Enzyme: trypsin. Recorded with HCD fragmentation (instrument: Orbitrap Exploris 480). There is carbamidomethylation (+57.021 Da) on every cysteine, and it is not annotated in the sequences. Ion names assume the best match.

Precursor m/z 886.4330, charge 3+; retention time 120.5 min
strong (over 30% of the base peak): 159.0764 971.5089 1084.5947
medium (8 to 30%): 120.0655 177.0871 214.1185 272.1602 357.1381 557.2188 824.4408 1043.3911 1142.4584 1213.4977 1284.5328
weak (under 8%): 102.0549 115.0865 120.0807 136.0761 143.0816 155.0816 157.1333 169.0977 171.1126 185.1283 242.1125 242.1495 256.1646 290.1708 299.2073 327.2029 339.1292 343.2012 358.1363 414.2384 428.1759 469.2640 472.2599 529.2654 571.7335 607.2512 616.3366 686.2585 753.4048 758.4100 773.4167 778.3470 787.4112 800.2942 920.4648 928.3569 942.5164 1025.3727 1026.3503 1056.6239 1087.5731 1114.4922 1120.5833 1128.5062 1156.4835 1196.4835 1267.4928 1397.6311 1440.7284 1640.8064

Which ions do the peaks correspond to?
mz,ion
102.0549,y1-H2O
115.0865,a2
120.0655,y1
120.0807,immonium F
143.0816,b2
155.0816,int. PG
157.1333,int. AL-CO
159.0764,y2-H2O
171.1126,int. VA
177.0871,y2
185.1283,int. AL
214.1185,b3
242.1125,int. PGS
242.1495,int. VAA
256.1646,int. AAL
272.1602,y3-H2O
290.1708,y3
299.2073,a4
327.2029,b4
343.2012,y4-H2O
357.1381,int. PGSD
358.1363,int. NQD
414.2384,y5-H2O
428.1759,int. PGSDA
557.2188,int. PGSDAE
753.4048,b8
824.4408,b9
971.5089,b10
1084.5947,b11
1128.5062,y11-H2O
1440.7284,b15
1640.8064,b17

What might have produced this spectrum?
{"AAALAAFHAFIPGSDAEENQDVAALGT": "99%"}

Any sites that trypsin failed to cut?
Missed sites: 0.

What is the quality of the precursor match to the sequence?
The calculated m/z equals 886.4329; accordingly, the error equals +0.1 ppm.